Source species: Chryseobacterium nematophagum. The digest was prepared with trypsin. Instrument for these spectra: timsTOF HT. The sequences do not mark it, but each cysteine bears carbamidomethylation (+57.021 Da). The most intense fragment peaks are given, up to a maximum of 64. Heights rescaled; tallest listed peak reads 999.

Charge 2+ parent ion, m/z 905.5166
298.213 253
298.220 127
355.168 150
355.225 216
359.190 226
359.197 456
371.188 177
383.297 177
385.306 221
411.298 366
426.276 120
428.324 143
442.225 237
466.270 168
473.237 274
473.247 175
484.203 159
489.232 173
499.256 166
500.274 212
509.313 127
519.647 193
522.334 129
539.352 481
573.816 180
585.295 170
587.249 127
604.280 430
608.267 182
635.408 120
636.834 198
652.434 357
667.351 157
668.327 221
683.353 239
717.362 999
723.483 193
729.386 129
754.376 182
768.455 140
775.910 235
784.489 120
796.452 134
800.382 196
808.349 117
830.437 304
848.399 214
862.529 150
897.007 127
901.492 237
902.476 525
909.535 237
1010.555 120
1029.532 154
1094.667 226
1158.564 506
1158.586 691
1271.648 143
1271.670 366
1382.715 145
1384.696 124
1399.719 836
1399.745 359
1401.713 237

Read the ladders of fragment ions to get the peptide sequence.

In neutral form, the 2+ precursor at m/z 905.5166 has a mass of 1809.019 Da.

y-ion ladder, read starting at the C-terminus, from H2O plus a proton (19.018):
y 359.190: +340.172 = a gap (residues unknown)
y 473.237: +114.047 = N
y 604.280: +131.043 = M
y 717.362: +113.082 = L/I
y 830.437: +113.075 = L/I
y 901.492: +71.055 = A
y 1029.532: +128.040 = Q
y 1158.586: +129.054 = E
y 1271.670: +113.084 = L/I
y 1399.719: +128.049 = Q
From the final y ion to the whole peptide (MH+): 410.31 = a gap (residues unknown)

b ladder (N-terminus first), start = proton (1.007):
b 298.213: +297.206 = a gap (residues unknown)
b 411.298: +113.085 = L/I
b 539.352: +128.054 = Q
b 652.434: +113.082 = L/I
b 909.535: +257.101 = perhaps A + W, or C(+57.02) + P, or E + Q (order unknown)

Sequence with mass gaps: [297.206 Da]LQLEQALLMN[340.172 Da]. Any L could be I.

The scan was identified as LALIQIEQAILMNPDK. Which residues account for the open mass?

LAL accounts for the 297.206 gap (calc. 297.205).
PDK accounts for the 340.172 gap (calc. 340.175).
Calculated mass 1809.007 Da; observed 1809.019 Da.

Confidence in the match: very high
What each peak is: 717.362 is y6, 1399.719 is y12, 1158.586 is y10, 539.352 is b5, 604.280 is y5, 411.298 is b4, 1271.670 is y11, 652.434 is b6, 830.437 is y7, 473.237 is y4, 298.213 is b3, 901.492 is y8, 909.535 is b8, 359.190 is y3, 1029.532 is y9, 1382.715 is y12-NH3, 522.334 is b5-NH3, 587.249 is y5-NH3, 897.007 is prec-NH3++, 635.408 is b6-NH3